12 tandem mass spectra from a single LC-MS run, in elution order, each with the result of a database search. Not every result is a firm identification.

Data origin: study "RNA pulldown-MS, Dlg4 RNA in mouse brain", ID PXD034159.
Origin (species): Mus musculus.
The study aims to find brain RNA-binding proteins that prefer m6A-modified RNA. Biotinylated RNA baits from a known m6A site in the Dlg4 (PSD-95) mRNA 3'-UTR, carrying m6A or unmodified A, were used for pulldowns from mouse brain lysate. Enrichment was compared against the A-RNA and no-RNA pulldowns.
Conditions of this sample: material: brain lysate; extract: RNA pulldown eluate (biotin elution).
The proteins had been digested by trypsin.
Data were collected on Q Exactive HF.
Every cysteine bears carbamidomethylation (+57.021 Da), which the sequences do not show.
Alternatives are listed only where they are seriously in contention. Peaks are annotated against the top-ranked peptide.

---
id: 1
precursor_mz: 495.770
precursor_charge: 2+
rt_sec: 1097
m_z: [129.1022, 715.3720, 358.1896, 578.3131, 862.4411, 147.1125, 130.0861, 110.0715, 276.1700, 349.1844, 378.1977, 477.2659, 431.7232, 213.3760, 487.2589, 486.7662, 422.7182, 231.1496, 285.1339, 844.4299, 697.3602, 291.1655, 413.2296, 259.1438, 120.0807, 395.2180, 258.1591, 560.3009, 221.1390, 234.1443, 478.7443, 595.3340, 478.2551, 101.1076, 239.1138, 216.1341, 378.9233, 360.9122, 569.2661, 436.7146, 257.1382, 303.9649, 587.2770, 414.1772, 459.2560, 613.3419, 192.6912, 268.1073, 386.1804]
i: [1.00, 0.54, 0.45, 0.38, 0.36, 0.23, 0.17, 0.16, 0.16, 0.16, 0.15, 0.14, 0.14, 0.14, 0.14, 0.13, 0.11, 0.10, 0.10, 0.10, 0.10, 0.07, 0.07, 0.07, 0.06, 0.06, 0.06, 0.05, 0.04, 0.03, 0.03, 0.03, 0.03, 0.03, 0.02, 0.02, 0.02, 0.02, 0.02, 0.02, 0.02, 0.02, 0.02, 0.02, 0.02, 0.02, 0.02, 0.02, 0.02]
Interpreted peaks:
- 147.11: y(1) +K
- 234.14: y(2) +S
- 291.17: y(3) +G
- 378.20: y(4) +S
- 477.27: y(5) +V
- 578.31: y(6) +T
- 715.37: y(7) +H
- 358.19: y(7)^2+
- 862.44: y(8) +F
- 431.72: y(8)^2+
- 276.17: b(2) +KF
- 413.23: b(3) +H
- 613.34: b(5) +TV
- 844.43: b(8) +SGS
- 422.72: b(8)^2+
- 129.10: y(1)-H2O
- 130.09: y(1)-NH3
- 216.13: y(2)-H2O
- 459.26: y(5)-H2O
- 560.30: y(6)-H2O
- 697.36: y(7)-H2O
- 349.18: y(7)-H2O^2+
- 258.16: b(2)-H2O
- 259.14: b(2)-NH3
- 395.22: b(3)-H2O
- 595.33: b(5)-H2O
- 101.11: a(1)
- 486.77: p-H2O^2+
- 487.26: p-NH3^2+
- 239.11: internal HT
- 257.14: internal FH-CO
- 285.13: internal FH
- 386.18: internal FHT
- 110.07: imm. H
- 120.08: imm. F
Proposed sequence: KFHTVSGSK
P(correct): 0.99
PTMs: none
Share of listed intensity explained: 91%

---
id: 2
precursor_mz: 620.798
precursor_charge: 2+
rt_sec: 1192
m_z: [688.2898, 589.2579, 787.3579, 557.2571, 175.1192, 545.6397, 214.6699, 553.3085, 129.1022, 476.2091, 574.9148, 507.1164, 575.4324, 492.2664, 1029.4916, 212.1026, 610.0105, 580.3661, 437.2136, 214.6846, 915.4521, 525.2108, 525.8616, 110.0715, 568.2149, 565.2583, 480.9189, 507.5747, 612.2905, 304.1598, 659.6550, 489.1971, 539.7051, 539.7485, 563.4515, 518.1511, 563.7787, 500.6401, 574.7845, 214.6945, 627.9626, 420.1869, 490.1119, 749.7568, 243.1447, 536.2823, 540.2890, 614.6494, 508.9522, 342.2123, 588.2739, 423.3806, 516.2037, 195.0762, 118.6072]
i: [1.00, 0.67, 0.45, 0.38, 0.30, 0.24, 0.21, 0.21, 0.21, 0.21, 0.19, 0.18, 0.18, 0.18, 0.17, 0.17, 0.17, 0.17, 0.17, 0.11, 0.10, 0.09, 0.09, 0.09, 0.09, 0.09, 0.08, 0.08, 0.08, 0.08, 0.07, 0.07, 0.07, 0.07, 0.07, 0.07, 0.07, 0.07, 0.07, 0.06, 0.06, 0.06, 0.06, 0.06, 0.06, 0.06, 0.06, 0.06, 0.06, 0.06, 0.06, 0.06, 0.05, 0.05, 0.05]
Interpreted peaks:
- 175.12: y(1) +R
- 476.21: y(4) +GED
- 688.29: y(6) +PD
- 787.36: y(7) +V
- 915.45: y(8) +K
- 1029.49: y(9) +N
- 563.78: y(10)^2+ +P
- 212.10: b(2) +NP
- 553.31: b(5) +NKV
- 195.08: b(2)-NH3
- 437.21: b(4)-NH3
- 536.28: b(5)-NH3
- 612.29: p-NH3^2+
- 342.21: internal NKV
Proposed sequence: NPNKVPDGEDR
P(correct): 0.99
PTMs: none
Share of listed intensity explained: 39%

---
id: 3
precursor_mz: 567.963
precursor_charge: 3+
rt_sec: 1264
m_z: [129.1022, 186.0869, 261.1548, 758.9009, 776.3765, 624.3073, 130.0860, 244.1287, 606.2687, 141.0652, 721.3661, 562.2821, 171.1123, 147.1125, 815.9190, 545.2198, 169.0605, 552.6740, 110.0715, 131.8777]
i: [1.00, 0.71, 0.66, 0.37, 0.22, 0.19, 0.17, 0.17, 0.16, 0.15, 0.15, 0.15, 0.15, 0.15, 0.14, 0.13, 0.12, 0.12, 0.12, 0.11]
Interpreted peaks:
- 147.11: y(1) +K
- 261.15: y(2) +N
- 606.27: y(5) +ETD
- 776.38: y(7) +GL
- 758.90: y(13)^2+
- 815.92: y(14)^2+ +N
- 186.09: b(2) +AN
- 721.37: b(13)^2+
- 129.10: y(1)-H2O
- 130.09: y(1)-NH3
- 244.13: y(2)-NH3
- 169.06: b(2)-NH3
- 562.28: p-NH3^3+
- 171.11: internal GL
Proposed sequence: ANLEKNKQGLETDNK
P(correct): 0.90
PTMs: none
Share of listed intensity explained: 84%

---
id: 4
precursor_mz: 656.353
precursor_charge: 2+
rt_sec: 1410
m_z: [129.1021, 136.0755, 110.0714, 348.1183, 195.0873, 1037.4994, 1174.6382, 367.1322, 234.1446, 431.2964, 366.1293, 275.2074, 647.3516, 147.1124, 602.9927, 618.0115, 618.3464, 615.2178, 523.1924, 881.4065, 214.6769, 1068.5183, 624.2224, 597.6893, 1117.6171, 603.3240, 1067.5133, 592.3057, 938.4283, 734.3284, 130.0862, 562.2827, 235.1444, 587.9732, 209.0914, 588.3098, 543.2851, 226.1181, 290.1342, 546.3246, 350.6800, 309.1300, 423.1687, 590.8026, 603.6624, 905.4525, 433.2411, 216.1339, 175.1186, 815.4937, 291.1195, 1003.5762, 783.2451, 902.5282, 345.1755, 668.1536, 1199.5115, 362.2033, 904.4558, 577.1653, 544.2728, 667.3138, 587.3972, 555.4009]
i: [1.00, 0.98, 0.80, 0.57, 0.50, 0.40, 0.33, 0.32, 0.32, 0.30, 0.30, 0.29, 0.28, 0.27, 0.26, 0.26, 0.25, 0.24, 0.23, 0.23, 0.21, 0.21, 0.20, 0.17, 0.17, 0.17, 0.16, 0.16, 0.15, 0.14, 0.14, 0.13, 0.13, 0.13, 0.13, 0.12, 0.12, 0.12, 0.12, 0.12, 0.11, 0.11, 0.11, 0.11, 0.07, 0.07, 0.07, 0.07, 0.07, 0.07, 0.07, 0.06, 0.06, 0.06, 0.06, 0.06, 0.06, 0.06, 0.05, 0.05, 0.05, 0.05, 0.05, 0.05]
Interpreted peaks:
- 147.11: y(1) +K
- 275.21: y(2) +K
- 431.30: y(4) +GV
- 546.32: y(5) +D
- 815.49: y(8) +GLV
- 902.53: y(9) +S
- 1003.58: y(10) +T
- 1117.62: y(11) +N
- 1174.64: y(12) +G
- 195.09: b(2) +HG
- 309.13: b(3) +N
- 667.31: b(7)
- 881.41: b(9) +VD
- 938.43: b(10) +G
- 1037.50: b(11) +V
- 129.10: y(1)-H2O
- 130.09: y(1)-NH3
- 291.12: b(3)-H2O
- 647.35: p-H2O^2+
- 110.07: imm. H
Proposed sequence: HGNTSGLVDGVKK
P(correct): 0.99
PTMs: none
Share of listed intensity explained: 42%

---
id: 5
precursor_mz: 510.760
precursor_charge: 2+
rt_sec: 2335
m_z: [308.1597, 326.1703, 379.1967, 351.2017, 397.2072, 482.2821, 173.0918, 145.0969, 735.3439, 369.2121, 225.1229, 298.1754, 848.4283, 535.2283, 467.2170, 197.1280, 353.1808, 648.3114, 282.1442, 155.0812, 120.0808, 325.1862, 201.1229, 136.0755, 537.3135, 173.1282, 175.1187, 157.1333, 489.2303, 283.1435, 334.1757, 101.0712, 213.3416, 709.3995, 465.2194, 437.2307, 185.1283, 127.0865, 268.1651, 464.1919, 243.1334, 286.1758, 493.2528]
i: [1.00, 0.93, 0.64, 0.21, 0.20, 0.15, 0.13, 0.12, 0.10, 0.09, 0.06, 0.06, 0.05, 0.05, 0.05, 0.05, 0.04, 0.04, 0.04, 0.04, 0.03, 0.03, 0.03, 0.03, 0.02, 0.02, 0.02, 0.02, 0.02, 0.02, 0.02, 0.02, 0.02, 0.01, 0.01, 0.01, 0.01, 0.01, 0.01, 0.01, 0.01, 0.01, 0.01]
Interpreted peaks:
- 175.12: y(1) +R
- 464.19: y(3) +CE
- 535.23: y(4) +A
- 648.31: y(5) +L
- 735.34: y(6) +S
- 848.43: y(7) +L
- 173.09: b(2) +TA
- 286.18: b(3) +L
- 155.08: b(2)-H2O
- 268.17: b(3)-H2O
- 145.10: a(2)
Proposed sequence: TALSLACER
P(correct): 0.90
PTMs: only the fixed ones
Share of listed intensity explained: 13%

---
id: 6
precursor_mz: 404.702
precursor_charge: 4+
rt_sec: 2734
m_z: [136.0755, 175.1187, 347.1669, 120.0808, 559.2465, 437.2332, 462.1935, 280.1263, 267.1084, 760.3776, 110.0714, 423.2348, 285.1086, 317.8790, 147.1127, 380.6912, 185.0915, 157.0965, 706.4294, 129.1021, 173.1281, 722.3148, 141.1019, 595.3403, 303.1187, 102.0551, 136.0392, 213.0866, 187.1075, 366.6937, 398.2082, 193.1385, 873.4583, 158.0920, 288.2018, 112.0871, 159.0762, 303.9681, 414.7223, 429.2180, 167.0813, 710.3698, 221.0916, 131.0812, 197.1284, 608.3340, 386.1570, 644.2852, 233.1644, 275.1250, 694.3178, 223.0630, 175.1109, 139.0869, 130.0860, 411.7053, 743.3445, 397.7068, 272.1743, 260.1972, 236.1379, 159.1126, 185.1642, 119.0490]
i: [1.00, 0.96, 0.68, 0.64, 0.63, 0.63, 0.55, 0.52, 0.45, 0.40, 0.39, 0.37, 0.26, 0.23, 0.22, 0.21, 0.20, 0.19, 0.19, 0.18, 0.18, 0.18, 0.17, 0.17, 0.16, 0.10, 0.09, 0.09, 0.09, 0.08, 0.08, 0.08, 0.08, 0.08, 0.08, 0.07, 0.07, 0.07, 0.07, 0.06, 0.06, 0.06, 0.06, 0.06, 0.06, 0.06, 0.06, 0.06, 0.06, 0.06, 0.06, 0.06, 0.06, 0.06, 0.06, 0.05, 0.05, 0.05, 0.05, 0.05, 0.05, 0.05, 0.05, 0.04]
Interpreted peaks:
- 175.12: y(1) +R
- 347.17: y(3) +GD
- 462.19: y(4) +D
- 559.25: y(5) +P
- 280.13: y(5)^2+
- 760.38: b(6)
- 380.69: b(6)^2+
- 873.46: b(7) +I
- 437.23: b(7)^2+
- 158.09: y(1)-NH3
- 157.10: internal PS-CO
- 167.08: internal PS-H2O
- 185.09: internal PS
- 213.09: internal PD
- 267.11: internal HE
- 102.06: imm. E
- 110.07: imm. H
- 112.09: imm. R-NH3
- 120.08: imm. F
Proposed sequence: KFHEAFIPSPDGDR
P(correct): 0.90
PTMs: none
Share of listed intensity explained: 56%

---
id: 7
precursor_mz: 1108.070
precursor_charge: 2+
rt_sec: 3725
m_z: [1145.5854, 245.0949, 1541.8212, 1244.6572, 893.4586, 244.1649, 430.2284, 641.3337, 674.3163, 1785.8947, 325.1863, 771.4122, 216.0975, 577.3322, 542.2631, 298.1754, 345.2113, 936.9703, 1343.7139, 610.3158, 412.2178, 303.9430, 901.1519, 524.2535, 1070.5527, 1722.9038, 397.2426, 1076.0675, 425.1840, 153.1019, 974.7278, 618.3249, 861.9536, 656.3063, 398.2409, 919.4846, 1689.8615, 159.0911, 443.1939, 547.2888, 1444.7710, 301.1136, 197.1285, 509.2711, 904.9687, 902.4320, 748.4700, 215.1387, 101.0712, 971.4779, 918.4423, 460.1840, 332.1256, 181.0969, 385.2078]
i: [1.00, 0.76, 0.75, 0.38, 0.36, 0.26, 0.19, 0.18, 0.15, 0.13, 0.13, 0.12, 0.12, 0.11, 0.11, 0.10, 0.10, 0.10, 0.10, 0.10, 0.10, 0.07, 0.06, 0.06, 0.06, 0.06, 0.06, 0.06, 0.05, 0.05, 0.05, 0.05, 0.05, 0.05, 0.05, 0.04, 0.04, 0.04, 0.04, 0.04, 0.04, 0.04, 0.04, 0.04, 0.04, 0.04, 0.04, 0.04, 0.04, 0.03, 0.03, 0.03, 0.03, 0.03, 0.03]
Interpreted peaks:
- 244.16: y(2) +PK
- 345.21: y(3) +T
- 547.29: y(5) +MA
- 618.32: y(6) +A
- 919.48: y(9) +TTV
- 1145.59: y(11) +PE
- 1244.66: y(12) +V
- 1343.71: y(13) +V
- 1444.77: y(14) +T
- 1541.82: y(15) +P
- 771.41: y(15)^2+
- 1785.89: y(17) +PM(ox)
- 893.46: y(17)^2+
- 936.97: y(18)^2+ +S
- 215.14: b(2) +LT
- 430.23: b(4) +QS
- 674.32: b(6) +PM(ox)
- 971.48: b(9) +PTV
- 1070.55: b(10) +V
- 398.24: y(4)-H2O
- 904.97: y(18)-CH4SO^2+
- 197.13: b(2)-H2O
- 325.19: b(3)-H2O
- 412.22: b(4)-H2O
- 509.27: b(5)-H2O
- 610.32: b(6)-CH4SO
- 656.31: b(6)-H2O
- 1076.07: p-CH4SO^2+
- 216.10: internal QS
- 245.09: internal PM(ox)
- 298.18: internal PTV
- 332.13: internal SPM(ox)
- 397.24: internal PTVV
- 443.19: internal PM(ox)PT
- 460.18: internal QSPM(ox)
- 542.26: internal PM(ox)PTV
- 641.33: internal PM(ox)PTVV
- 101.07: imm. Q
Proposed sequence: LTQSPM(ox)PTVVPETTVAMATPK
P(correct): 0.99
PTMs: oxidation on M6
Share of listed intensity explained: 87%

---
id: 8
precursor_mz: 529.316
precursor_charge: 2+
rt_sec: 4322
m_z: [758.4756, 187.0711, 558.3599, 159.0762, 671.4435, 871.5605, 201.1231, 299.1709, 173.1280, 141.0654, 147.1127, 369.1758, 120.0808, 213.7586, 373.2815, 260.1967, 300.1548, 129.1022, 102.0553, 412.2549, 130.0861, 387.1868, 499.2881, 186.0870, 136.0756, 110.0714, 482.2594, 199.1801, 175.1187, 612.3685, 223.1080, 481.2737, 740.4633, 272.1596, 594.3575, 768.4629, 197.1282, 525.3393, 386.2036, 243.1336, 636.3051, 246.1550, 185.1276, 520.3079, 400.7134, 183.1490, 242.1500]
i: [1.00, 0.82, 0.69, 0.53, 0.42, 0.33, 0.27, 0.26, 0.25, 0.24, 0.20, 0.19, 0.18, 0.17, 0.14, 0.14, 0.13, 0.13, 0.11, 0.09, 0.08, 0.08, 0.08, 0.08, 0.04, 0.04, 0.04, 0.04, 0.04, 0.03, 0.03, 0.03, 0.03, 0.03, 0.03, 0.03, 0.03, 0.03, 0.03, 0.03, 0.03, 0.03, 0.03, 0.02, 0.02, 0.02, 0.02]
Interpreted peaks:
- 147.11: y(1) +K
- 260.20: y(2) +L
- 373.28: y(3) +L
- 558.36: y(5) +GQ
- 671.44: y(6) +I
- 758.48: y(7) +S
- 871.56: y(8) +L
- 187.07: b(2) +GE
- 300.15: b(3) +L
- 387.19: b(4) +S
- 129.10: y(1)-H2O
- 130.09: y(1)-NH3
- 740.46: y(7)-H2O
- 369.18: b(4)-H2O
- 482.26: b(5)-H2O
- 159.08: a(2)
- 272.16: a(3)
- 520.31: p-H2O^2+
- 173.13: internal LS-CO
- 186.09: internal GQ
- 201.12: internal LS
- 242.15: internal QL
- 243.13: internal EL
- 299.17: internal IGQ
- 386.20: internal SIGQ
- 412.25: internal IGQL
- 102.06: imm. E
Proposed sequence: GELSIGQLLK
P(correct): 0.99
PTMs: none
Share of listed intensity explained: 84%

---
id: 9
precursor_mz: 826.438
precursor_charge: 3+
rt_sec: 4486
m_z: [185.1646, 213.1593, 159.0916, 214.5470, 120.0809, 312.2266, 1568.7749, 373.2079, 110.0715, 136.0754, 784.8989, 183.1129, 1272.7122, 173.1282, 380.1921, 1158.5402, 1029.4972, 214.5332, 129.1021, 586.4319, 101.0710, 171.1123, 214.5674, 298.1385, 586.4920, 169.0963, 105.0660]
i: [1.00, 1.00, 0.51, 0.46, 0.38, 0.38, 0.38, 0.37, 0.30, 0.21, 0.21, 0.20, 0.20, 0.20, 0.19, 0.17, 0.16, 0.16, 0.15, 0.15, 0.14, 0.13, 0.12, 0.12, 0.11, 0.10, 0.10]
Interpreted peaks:
- 373.21: y(3) +PEK
- 1029.50: y(9)
- 1158.54: y(10) +E
- 784.90: y(14)^2+
- 213.16: b(2) +VI
- 312.23: b(3) +V
- 129.10: y(1)-H2O
- 185.16: a(2)
- 171.11: internal VA
- 101.07: imm. Q
- 110.07: imm. H
- 120.08: imm. F
Proposed sequence: VIVAGGLGNQPTVLETAEAFHPEK
P(correct): 0.90
PTMs: none
Share of listed intensity explained: 58%

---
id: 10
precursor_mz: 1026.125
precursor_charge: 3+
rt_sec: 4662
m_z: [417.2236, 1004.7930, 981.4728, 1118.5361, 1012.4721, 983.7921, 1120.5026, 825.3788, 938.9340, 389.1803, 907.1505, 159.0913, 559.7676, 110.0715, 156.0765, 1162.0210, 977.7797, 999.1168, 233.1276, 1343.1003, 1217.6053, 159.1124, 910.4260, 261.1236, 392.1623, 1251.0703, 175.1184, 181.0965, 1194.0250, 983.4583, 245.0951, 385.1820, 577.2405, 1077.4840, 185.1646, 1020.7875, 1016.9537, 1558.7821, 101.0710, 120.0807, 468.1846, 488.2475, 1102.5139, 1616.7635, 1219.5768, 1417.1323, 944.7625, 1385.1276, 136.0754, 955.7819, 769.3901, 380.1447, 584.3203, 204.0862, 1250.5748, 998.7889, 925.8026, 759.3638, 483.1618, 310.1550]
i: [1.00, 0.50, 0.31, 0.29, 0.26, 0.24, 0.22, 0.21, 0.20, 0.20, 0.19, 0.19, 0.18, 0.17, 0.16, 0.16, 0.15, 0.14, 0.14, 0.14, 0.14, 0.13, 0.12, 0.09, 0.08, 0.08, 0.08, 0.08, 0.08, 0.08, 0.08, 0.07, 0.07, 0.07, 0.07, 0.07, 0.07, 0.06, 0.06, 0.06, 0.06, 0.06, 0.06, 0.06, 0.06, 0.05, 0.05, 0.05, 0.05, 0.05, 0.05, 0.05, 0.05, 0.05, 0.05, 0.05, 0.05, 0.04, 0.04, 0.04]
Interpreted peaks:
- 175.12: y(1) +R
- 825.38: y(8)
- 981.47: y(10) +GV
- 1118.54: y(11) +H
- 559.77: y(11)^2+
- 1217.61: y(12) +V
- 759.36: y(15)^2+ +GGW
- 910.43: y(19)^2+
- 938.93: y(20)^2+ +G
- 1012.47: y(21)^2+ +F
- 1120.50: y(23)^2+ +SE
- 1194.03: y(24)^2+ +M(ox)
- 1250.57: y(25)^2+ +L
- 1343.10: y(27)^2+ +GQ
- 944.76: y(28)^3+ +F
- 245.10: b(2) +M(ox)P
- 392.16: b(3) +F
- 577.24: b(5) +GQ
- 1162.02: y(24)-CH4SO^2+
- 181.10: b(2)-CH4SO
- 1004.79: p-CH4SO^3+
- 101.07: imm. Q
- 110.07: imm. H
- 120.08: imm. F
- 159.09: imm. W
- 1251.07: y(25)^2+ isotope
Proposed sequence: M(ox)PFGQLM(ox)SEFGGSGTGGWVHGVSFSASGNR
P(correct): 0.90
PTMs: oxidation on M1 and oxidation on M7
Share of listed intensity explained: 51%

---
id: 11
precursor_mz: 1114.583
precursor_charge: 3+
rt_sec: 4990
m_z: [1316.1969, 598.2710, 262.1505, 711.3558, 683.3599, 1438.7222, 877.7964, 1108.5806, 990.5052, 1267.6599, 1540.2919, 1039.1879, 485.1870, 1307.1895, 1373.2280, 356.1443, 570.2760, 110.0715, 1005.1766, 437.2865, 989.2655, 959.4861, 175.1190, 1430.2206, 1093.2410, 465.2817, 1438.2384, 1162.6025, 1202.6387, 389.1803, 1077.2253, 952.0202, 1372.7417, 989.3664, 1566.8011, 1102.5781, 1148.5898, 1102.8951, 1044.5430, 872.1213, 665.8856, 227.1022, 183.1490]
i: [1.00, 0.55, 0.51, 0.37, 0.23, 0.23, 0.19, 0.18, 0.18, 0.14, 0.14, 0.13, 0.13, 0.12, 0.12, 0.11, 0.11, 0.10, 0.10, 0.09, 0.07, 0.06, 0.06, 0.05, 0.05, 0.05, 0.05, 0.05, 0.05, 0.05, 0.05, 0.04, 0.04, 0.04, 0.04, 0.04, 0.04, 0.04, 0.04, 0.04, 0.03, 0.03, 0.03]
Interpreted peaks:
- 665.89: y(12)^2+
- 1162.60: y(21)^2+
- 1267.66: y(23)^2+ +PI
- 1316.20: y(24)^2+ +P
- 1372.74: y(25)^2+ +L
- 1044.54: y(28)^3+ +EEE
- 598.27: b(5)
- 711.36: b(6) +L
- 1202.64: b(11)
- 1307.19: y(24)-H2O^2+
- 183.15: a(2)
- 570.28: a(5)
- 683.36: a(6)
- 1108.58: p-H2O^3+
- 227.10: internal PE
- 356.14: internal PEE
- 485.19: internal PEEE
- 110.07: imm. H
Proposed sequence: IPEEELPPISPEHSVEEVHQAVLNLHSIAK
P(correct): 0.60

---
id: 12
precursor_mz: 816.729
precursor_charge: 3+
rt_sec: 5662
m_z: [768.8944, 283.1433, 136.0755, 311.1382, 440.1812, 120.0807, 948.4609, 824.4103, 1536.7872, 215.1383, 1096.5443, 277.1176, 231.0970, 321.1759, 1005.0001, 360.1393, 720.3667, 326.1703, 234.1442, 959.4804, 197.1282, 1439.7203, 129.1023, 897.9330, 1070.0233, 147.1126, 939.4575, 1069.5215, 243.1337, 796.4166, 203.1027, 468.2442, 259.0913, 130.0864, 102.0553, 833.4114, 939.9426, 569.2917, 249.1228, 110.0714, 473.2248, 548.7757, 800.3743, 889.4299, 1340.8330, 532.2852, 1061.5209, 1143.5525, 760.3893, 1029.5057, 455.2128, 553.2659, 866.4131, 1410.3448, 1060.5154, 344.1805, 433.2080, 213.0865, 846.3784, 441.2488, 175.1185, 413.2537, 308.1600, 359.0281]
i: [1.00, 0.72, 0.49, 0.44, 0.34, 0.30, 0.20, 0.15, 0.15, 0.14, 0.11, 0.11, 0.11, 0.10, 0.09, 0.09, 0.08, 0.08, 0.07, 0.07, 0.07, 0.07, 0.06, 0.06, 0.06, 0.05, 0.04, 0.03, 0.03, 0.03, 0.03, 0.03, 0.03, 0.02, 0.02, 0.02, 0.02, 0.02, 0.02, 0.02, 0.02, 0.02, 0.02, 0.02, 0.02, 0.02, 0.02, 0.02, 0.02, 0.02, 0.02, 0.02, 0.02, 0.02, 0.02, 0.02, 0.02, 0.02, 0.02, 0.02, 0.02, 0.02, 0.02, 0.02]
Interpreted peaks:
- 147.11: y(1) +K
- 234.14: y(2) +S
- 321.18: y(3) +S
- 468.24: y(4) +F
- 569.29: y(5) +T
- 796.42: y(7) +LN
- 959.48: y(8) +Y
- 1096.54: y(9) +H
- 548.78: y(9)^2+
- 1439.72: y(12) +PFV
- 720.37: y(12)^2+
- 1536.79: y(13) +P
- 768.89: y(13)^2+
- 833.41: y(14)^2+ +E
- 897.93: y(15)^2+ +E
- 948.46: y(16)^2+ +T
- 1005.00: y(17)^2+ +I
- 1069.52: y(18)^2+ +E
- 311.14: b(2) +YF
- 440.18: b(3) +E
- 553.27: b(4) +I
- 129.10: y(1)-H2O
- 130.09: y(1)-NH3
- 824.41: y(14)-H2O^2+
- 889.43: y(15)-NH3^2+
- 939.46: y(16)-H2O^2+
- 939.94: y(16)-NH3^2+
- 1060.52: y(18)-H2O^2+
- 283.14: a(2)
- 197.13: internal IT-H2O
- 203.10: internal TE-CO
- 213.09: internal TE-H2O
- 215.14: internal IT
- 231.10: internal TE
- 243.13: internal EI
- 249.12: internal TF
- 259.09: internal EE
- 277.12: internal FE
- 326.17: internal EIT-H2O
- 344.18: internal EIT
- 360.14: internal TEE
- 441.25: internal PPFV
- 473.22: internal EITE
- 102.06: imm. E
- 110.07: imm. H
- 120.08: imm. F
- 136.08: imm. Y
- 1070.02: y(18)^2+ isotope
Proposed sequence: YFEITEEPPFVHYLNTFSSK
P(correct): 0.99
PTMs: none
Share of listed intensity explained: 95%